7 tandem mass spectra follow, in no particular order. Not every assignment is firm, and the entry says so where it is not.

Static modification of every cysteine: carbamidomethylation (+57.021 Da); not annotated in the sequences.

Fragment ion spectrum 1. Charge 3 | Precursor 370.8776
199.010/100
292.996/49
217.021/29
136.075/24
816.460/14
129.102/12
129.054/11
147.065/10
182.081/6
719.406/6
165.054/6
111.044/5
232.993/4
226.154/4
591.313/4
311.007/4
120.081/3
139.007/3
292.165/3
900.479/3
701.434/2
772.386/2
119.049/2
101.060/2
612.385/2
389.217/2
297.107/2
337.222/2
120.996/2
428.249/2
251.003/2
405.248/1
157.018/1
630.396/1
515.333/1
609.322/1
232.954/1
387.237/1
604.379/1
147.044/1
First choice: LPKYKLADY (highly likely)
Molecular formula: C54H83N11O14 | Error: -1.0 ppm | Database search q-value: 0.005
Explained peaks:
136.075 → imm Y
182.081 → y1
591.313 → y5-H2O
900.479 → y7
772.386 → y6
612.385 → b5-H2O
297.107 → y2
630.396 → b5
609.322 → y5

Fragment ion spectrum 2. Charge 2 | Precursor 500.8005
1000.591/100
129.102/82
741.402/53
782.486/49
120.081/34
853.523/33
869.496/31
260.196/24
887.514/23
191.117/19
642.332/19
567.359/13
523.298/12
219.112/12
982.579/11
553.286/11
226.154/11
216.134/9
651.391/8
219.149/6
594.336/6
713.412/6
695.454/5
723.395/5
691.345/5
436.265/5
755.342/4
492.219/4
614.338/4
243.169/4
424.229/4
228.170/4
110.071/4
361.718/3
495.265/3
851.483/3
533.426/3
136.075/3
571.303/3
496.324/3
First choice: FASKHAVKL (almost certain)
Molecular formula: C47H77N13O11 | Error: -0.1 ppm | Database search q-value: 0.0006
Explained peaks:
1000.591 → prec
741.402 → b7
782.486 → y7
120.081 → imm F
853.523 → y8
869.496 → b8
260.196 → y2
191.117 → a2
642.332 → b6
567.359 → y5
219.112 → b2
553.286 → b5-H2O
216.134 → internal SK
713.412 → a7
695.454 → y6
723.395 → b7-H2O
436.265 → internal KHAV
614.338 → a6
243.169 → y2-NH3
424.229 → internal ASKH
228.170 → internal VK
110.071 → imm H
851.483 → b8-H2O

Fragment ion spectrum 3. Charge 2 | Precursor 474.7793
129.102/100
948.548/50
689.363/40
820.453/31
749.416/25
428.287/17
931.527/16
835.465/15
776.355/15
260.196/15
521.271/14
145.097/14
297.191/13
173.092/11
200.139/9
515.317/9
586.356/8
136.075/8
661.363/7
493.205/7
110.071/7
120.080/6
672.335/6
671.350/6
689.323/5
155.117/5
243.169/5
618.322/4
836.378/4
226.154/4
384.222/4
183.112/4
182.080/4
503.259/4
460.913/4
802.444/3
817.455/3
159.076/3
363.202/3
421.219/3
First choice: KAYASPAKL (almost certain)
Molecular formula: C44H73N11O12 | Error: +0.0 ppm | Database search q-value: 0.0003
Explained peaks:
948.548 → prec
689.363 → b7
820.453 → y8
749.416 → y7
428.287 → y4
260.196 → y2
521.271 → b5
297.191 → internal PAK
200.139 → b2
515.317 → y5
586.356 → y6
136.075 → imm Y
661.363 → a7
672.335 → b7-NH3
671.350 → b7-H2O
243.169 → y2-NH3
618.322 → b6
384.222 → internal SPAK
183.112 → b2-NH3
503.259 → b5-H2O
802.444 → y8-H2O
817.455 → b8
159.076 → internal AS
363.202 → b3

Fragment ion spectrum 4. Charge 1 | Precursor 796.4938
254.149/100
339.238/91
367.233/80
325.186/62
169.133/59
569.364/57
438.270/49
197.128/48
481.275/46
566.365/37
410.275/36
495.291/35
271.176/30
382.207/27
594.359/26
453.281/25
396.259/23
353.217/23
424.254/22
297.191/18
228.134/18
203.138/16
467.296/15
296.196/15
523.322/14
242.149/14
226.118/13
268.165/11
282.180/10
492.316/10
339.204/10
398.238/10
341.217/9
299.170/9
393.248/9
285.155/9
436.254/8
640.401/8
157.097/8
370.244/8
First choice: VGAPVGIAL (more likely than not); GVAPIGVLA (less likely)
The evidence is split between these peptides.
Explained peaks (top candidate):
254.149 → internal PVG
367.233 → internal PVGI
325.186 → b4
569.364 → y6
438.270 → internal PVGIA
481.275 → b6
566.365 → a7
594.359 → b7
453.281 → a6
396.259 → a5
424.254 → b5
297.191 → a4
228.134 → b3
203.138 → y2
242.149 → internal GIA
226.118 → internal GAP
268.165 → internal APV
341.217 → internal VGIA
640.401 → y7
157.097 → b2

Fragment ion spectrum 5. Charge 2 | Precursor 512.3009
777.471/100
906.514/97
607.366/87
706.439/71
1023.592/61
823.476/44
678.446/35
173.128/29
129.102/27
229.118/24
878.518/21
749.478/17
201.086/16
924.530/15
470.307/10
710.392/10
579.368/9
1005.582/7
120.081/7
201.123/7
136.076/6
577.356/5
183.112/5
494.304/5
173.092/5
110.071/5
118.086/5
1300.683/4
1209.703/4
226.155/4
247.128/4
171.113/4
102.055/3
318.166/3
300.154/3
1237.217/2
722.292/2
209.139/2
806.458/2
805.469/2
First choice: SILRHVAEV (almost certain)
Molecular formula: C45H78N14O13 | Error: -0.0 ppm | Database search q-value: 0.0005
Explained peaks:
777.471 → b7
906.514 → b8
607.366 → b5
706.439 → b6
1023.592 → prec
823.476 → y7
173.128 → a2
229.118 → y2-H2O
878.518 → a8
749.478 → a7
201.086 → internal AE
470.307 → b4
710.392 → y6
579.368 → a5
201.123 → b2
183.112 → b2-H2O
173.092 → internal AE-CO
110.071 → imm H
118.086 → y1
247.128 → y2
171.113 → internal VA
102.055 → imm E
318.166 → y3
300.154 → y3-H2O
805.469 → y7-H2O

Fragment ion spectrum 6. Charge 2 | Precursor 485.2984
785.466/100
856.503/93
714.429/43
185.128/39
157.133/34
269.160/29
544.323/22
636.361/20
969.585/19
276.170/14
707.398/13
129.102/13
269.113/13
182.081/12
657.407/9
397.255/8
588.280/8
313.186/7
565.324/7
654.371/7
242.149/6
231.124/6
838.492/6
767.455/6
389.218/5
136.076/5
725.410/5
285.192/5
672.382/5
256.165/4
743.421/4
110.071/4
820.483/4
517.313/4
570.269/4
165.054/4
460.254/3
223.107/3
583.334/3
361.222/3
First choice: IAAGIFKHL (almost certain)
Molecular formula: C47H76N12O10 | Error: +1.6 ppm | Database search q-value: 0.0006
Explained peaks:
785.466 → y7
856.503 → y8
714.429 → y6
185.128 → b2
157.133 → a2
269.160 → y2
544.323 → y4
969.585 → prec
276.170 → internal FK
657.407 → y5
397.255 → y3
313.186 → b4
242.149 → internal AGI
838.492 → b8
389.218 → internal AGIF
285.192 → a4
256.165 → b3
110.071 → imm H
820.483 → b8-H2O

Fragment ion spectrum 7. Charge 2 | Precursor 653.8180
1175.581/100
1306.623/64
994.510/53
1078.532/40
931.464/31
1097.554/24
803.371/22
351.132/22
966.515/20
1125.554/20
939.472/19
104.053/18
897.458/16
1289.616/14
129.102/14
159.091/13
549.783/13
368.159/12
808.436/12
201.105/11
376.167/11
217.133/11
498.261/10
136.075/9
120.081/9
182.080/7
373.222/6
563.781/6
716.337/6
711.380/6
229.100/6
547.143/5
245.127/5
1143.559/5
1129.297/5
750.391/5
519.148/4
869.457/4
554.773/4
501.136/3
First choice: MPFKSKGYWY (almost certain)
Molecular formula: C65H87N13O14S | Error: -0.1 ppm | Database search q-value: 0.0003
Explained peaks:
1175.581 → y9
1306.623 → prec
1078.532 → y8
931.464 → y7
1097.554 → a9
803.371 → y6
1125.554 → b9
939.472 → b8
104.053 → imm M
159.091 → imm W
368.159 → y2
201.105 → a2
376.167 → b3
217.133 → internal PF-CO
136.075 → imm Y
120.081 → imm F
182.080 → y1
373.222 → internal PFK
716.337 → y5
229.100 → b2
245.127 → internal PF

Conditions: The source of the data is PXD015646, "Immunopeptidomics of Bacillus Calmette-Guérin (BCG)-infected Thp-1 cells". The study looks for mycobacterial peptides presented by HLA molecules on THP-1 macrophages infected with BCG, to find new tuberculosis vaccine antigens. HLA class I (W6/32) peptides were eluted from infected cells under several conditions (live or heat-killed BCG, with or without IFN-gamma plus anti-IL10, harvested at 1 or 7 days). Each sample was split into two HPLC fraction pools. The workflow contained no protease digestion step. Source instrument: Orbitrap Fusion Lumos.